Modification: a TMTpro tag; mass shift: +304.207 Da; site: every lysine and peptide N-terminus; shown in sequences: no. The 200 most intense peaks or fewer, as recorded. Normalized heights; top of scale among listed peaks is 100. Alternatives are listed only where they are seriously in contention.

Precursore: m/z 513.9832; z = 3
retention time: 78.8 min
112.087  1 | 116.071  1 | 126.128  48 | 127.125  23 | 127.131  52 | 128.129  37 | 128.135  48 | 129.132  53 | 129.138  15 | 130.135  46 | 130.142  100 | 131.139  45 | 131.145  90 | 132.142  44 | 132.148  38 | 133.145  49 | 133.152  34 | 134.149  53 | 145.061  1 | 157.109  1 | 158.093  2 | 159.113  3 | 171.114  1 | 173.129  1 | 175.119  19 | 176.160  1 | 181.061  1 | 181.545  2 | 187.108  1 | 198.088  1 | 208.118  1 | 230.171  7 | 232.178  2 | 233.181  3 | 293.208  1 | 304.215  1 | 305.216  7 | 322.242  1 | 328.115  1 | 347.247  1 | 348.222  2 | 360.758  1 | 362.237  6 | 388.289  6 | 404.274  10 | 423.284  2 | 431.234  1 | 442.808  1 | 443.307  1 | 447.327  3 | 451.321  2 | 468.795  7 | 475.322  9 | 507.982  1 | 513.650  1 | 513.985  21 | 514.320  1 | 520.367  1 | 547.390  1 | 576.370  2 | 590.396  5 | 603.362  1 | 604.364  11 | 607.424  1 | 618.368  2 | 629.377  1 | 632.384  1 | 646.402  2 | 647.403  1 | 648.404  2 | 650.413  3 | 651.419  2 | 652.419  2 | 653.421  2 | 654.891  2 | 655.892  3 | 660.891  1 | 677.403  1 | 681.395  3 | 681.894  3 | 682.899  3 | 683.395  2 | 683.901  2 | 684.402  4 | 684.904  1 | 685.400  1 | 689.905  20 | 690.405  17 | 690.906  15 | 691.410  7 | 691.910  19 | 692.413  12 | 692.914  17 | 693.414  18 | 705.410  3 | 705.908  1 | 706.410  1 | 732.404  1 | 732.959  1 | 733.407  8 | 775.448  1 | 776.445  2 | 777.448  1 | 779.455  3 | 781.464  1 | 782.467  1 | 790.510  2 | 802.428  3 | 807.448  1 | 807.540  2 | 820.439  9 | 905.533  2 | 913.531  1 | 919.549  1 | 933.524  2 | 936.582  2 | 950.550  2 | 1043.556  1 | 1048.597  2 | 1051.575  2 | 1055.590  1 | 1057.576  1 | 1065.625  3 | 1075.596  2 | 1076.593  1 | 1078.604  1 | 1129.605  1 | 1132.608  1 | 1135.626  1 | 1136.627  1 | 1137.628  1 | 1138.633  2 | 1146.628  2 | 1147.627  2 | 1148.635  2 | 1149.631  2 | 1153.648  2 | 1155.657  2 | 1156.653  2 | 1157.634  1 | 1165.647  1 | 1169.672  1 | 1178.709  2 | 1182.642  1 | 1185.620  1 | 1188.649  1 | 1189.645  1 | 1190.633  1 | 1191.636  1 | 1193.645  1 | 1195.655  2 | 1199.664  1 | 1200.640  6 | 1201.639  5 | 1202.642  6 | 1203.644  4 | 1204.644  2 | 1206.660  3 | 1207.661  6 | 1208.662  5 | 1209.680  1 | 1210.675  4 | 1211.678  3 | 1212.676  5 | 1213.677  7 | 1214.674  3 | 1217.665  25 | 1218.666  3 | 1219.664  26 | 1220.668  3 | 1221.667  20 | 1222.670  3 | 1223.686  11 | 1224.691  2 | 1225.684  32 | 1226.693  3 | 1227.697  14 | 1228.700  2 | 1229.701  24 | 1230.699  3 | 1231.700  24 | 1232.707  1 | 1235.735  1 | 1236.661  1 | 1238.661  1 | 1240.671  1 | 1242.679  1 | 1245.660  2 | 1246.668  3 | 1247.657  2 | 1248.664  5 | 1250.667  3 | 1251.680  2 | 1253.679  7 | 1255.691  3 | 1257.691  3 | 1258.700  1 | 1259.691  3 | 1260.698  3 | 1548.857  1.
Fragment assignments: imm(R-NH3) 112.087, reporter ion 126.128, reporter ion 127.125, reporter ion 127.131, reporter ion 128.129, reporter ion 128.135, reporter ion 129.132, reporter ion 129.138, reporter ion 130.135, reporter ion 130.142, reporter ion 131.139, reporter ion 131.145, reporter ion 132.142, reporter ion 132.148, reporter ion 133.145, reporter ion 133.152, reporter ion 134.149, y1-H2O+ 157.109, y1-NH3+ 158.093, y1+ 175.119, y2++ 304.215, cleaved tag 305.216, y3++ 360.758, b1+ 362.237, y4++ 404.274, a2+ 447.327, y5++ 468.795, b2+ 475.322, p-H2O+++ 507.982, p+++ 513.985, p+++ M+1 514.320, a3+ 576.370, y2-NH3+ 590.396, b3+ 604.364, y2+ 607.424, a4+ 705.410, a4+ M+1 706.410, b4+ 733.407, y4-NH3+ 790.510, b5-H2O+ 802.428, y4+ 807.540, b5+ 820.439, a6+ 905.533, y5-NH3+ 919.549, b6+ 933.524, y5+ 936.582, y6-NH3+ 1048.597, y6+ 1065.625, y7+ 1178.709
Ranking: {"GIEESLKR": "99%"}
Mods: only the fixed ones; Calculated monoisotopic mass: 1538.9277 Da; Error: +0.0 ppm; Explained intensity: 61%; Protein: Hydroxyacyl-coenzyme A dehydrogenase, mitochondrial (Hadh, Q61425); Position in protein: 69-76; Observed mass: 1538.928 Da; Stretches of unproven order: none

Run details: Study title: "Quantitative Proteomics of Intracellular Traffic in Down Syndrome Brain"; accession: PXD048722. The sample material stems from Mus musculus. Digest: trypsin. Analysis was carried out on Orbitrap Fusion.